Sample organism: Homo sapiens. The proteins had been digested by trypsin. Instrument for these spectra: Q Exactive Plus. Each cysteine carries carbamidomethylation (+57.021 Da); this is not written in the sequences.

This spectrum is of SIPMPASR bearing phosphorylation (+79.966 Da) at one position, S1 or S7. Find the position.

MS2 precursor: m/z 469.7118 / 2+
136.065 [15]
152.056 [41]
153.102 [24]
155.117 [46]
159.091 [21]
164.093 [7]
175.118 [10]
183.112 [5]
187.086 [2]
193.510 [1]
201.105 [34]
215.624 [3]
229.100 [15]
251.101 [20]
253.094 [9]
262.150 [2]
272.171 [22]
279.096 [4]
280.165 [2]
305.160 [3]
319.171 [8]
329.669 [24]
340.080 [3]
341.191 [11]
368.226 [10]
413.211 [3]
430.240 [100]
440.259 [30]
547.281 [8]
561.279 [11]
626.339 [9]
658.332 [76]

The evidence from y6^2 at 329.669, y4 at 430.240 and y6 at 658.332 fits S1 and not S7. S[Phospho]IPMPASR, modified at S1.

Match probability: 99%
Peaks accounted for: [(175.12, "y1"), (183.11, "b2-98"), (201.11, "PM-28 internal"), (215.62, "y4^2"), (229.10, "PM internal"), (253.09, "a2"), (262.15, "y2"), (280.17, "b3-98"), (329.67, "y6^2"), (413.21, "y4-17"), (430.24, "y4"), (561.28, "y5"), (658.33, "y6")]